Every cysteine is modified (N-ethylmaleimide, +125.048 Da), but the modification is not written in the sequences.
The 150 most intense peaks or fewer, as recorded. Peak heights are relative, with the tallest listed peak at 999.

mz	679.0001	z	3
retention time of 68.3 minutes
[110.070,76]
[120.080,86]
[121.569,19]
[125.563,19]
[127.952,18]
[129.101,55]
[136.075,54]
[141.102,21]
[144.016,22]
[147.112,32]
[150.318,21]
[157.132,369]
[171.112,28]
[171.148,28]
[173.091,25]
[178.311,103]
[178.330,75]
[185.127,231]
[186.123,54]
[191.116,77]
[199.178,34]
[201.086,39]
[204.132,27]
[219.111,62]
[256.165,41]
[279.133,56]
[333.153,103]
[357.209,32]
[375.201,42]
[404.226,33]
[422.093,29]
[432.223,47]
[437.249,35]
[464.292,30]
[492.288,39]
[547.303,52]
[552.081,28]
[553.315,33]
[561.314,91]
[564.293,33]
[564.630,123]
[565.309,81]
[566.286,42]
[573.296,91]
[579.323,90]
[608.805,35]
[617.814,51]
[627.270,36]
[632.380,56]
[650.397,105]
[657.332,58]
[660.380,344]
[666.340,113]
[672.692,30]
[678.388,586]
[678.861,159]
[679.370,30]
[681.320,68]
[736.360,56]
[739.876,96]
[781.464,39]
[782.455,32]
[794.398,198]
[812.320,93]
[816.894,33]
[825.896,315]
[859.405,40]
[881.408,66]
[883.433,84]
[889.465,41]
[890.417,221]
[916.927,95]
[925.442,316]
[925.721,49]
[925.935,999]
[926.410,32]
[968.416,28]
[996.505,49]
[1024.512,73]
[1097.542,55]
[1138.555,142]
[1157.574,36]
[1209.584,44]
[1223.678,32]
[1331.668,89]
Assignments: 925.94 y18++, 157.13 a2, 825.90 y16++, 185.13 b2, 890.42 y17++, 666.34 y13++, 739.88 y14++, 916.93 y18-H2O++, 573.30 y7, 1331.67 y13, 120.08 immonium F, 883.43 y9, 110.07 immonium H, 881.41 y17-H2O++, 657.33 y13-H2O++, 736.36 y8, 1097.54 y11, 129.10 y1-H2O, 186.12 y2-H2O, 136.08 immonium Y, 617.81 y12++, 996.51 y10, 256.17 b3, 201.09 int AE, 608.81 y12-H2O++, 816.89 y16-H2O++, 147.11 y1, 204.13 y2, 173.09 int AE-CO
Candidate sequences: {"ALAEGDFPHTLFYGPSGAGK": "confident"}
Monoisotopic mass: 2033.9847 Da; Mass error: -3.1 ppm; Intensity explained: 46%; Observed mass: 2033.978 Da; Order taken from the database: A1-L2, G5-D6, G14-A18

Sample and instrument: Organisms in this study: Yarrowia lipolytica and Rhodotorula toruloides. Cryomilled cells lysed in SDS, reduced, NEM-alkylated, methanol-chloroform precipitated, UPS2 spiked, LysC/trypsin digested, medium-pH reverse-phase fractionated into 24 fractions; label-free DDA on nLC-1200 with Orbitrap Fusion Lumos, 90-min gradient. Sample conditions: strain: IFO0880; material: cells; method: label-free data-dependent acquisition, Orbitrap Fusion Lumos. Protease: trypsin. Fragmentation | HCD.